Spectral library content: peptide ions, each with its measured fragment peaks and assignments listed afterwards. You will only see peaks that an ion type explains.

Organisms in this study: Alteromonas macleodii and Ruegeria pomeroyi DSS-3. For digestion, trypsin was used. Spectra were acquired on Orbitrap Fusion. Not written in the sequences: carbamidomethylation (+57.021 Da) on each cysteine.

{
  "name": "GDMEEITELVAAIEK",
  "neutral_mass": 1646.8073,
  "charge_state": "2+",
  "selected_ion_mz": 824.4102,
  "moz": [171.112, 173.056, 185.128, 197.128, 213.086, 215.139, 219.080, 231.097, 233.095, 241.081, 242.150, 243.134, 247.074, 256.165, 258.145, 259.092, 261.090, 276.101, 276.155, 284.196, 286.085, 304.096, 326.171, 342.202, 344.181, 355.234, 376.119, 385.209, 389.239, 390.133, 405.143, 415.130, 433.138, 443.251, 457.265, 460.277, 473.221, 503.213, 514.286, 531.314, 534.186, 544.166, 562.181, 630.380, 675.260, 743.466, 776.319, 872.509, 973.556, 1000.424, 1086.640, 1197.670, 1215.680, 1344.732],
  "h": [5, 6, 3, 9, 6, 12, 5, 15, 11, 7, 10, 11, 6, 6, 25, 26, 52, 6, 32, 5, 13, 27, 14, 3, 17, 12, 4, 10, 34, 41, 9, 10, 18, 9, 5, 43, 5, 6, 5, 52, 6, 13, 27, 31, 10, 34, 5, 26, 100, 3, 45, 6, 31, 12],
  "label": ["VA internal", "b2+", "AI internal", "IT-H2O internal", "TE-H2O internal", "IT internal", "DM-CO internal", "TE internal", "ME-CO internal", "EE-H2O internal", "VAA internal", "EI internal", "DM internal", "AAI internal", "y2-H2O+", "EE internal", "ME internal", "a3+", "y2+", "LVA internal", "b3-H2O+", "b3+", "EIT-H2O internal", "ELV internal", "EIT internal", "LVAA internal", "DME internal", "AAIE internal", "y3+", "MEE internal", "a4+", "b4-H2O+", "b4+", "y4-NH3+", "ITEL internal", "y4+", "EEIT internal", "MEEI internal", "y5-NH3+", "y5+", "a5+", "b5-H2O+", "b5+", "y6+", "b6+", "y7+", "b7+", "y8+", "y9+", "b9-H2O+", "y10+", "y11-H2O+", "y11+", "y12+"]
}
How sure: 0.99

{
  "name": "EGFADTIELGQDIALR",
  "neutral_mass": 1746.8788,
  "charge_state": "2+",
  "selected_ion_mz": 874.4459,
  "moz": [158.092, 159.076, 169.061, 175.119, 177.102, 187.071, 187.144, 191.117, 197.128, 199.071, 205.097, 215.139, 217.081, 219.112, 243.132, 271.175, 276.133, 288.202, 300.154, 301.113, 306.143, 312.154, 316.129, 330.166, 334.139, 342.212, 344.181, 359.239, 377.180, 387.165, 391.160, 405.176, 414.198, 435.187, 459.209, 472.323, 492.207, 502.193, 520.203, 587.352, 603.239, 621.248, 715.408, 734.333, 755.404, 772.429, 845.359, 863.373, 885.513, 996.544, 1014.555, 1127.640, 1228.688, 1325.701, 1343.714, 1397.734, 1414.748],
  "h": [2, 2, 5, 20, 3, 22, 4, 2, 4, 4, 5, 4, 7, 4, 3, 2, 4, 8, 3, 3, 4, 5, 25, 3, 33, 4, 2, 18, 2, 15, 7, 5, 2, 3, 3, 34, 3, 10, 8, 11, 27, 6, 11, 3, 4, 90, 3, 3, 60, 11, 100, 46, 37, 6, 36, 2, 18],
  "label": ["y1-NH3+", "a2+", "b2-H2O+", "y1+", "GF-CO internal", "b2+", "TI-CO internal", "FA-CO internal", "TI-H2O internal", "DT-H2O internal", "GF internal", "TI internal", "DT internal", "FA internal", "IE internal", "y2-NH3+", "GFA internal", "y2+", "ELG internal", "GQD internal", "a3+", "DTI-H2O internal", "b3-H2O+", "DTI internal", "b3+", "y3-NH3+", "TIE internal", "y3+", "a4+", "b4-H2O+", "GFAD internal", "b4+", "LGQD internal", "FADT internal", "DTIE internal", "y4+", "a5+", "b5-H2O+", "b5+", "y5+", "b6-H2O+", "b6+", "y6+", "b7+", "y7-NH3+", "y7+", "b8-H2O+", "b8+", "y8+", "y9-H2O+", "y9+", "y10+", "y11+", "y12-H2O+", "y12+", "y13-NH3+", "y13+"]
}
How sure: 0.99

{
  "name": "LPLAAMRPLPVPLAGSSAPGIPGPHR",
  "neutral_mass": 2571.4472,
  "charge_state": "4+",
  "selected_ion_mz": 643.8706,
  "moz": [155.081, 157.133, 158.092, 169.097, 169.133, 171.113, 175.119, 183.149, 185.128, 197.128, 211.144, 226.118, 242.149, 268.165, 282.155, 282.182, 310.212, 339.202, 353.219, 409.228, 415.735, 466.249, 482.293, 546.275, 563.304, 580.355, 628.878, 685.421, 685.928, 720.937, 733.409, 749.454, 753.449, 830.463, 863.492, 901.503, 963.575, 988.533, 1131.699, 1159.704],
  "h": [25, 7, 3, 7, 20, 9, 35, 25, 6, 20, 25, 6, 6, 12, 37, 16, 8, 10, 3, 12, 8, 12, 6, 5, 100, 17, 7, 9, 11, 3, 9, 3, 3, 46, 8, 3, 9, 4, 8, 30],
  "label": ["PG internal", "LA-CO internal", "y1-NH3+", "AP internal", "PV-CO internal", "GI internal", "y1+", "a2+", "LA internal", "PV internal", "b2+", "APG internal", "LAG internal", "PGI internal", "y5++", "PLA internal", "LPV internal", "PLAG internal", "PLAA internal", "y3+", "y8++", "y4+", "b9++", "y5-NH3+", "y5+", "b11++", "b12++", "b13++", "b13++ 13C", "b14++", "y7+", "b15++", "b7+", "y8+", "b18-NH3++", "y9+", "b9+", "y10+", "a11+", "b11+"]
}
How sure: 0.99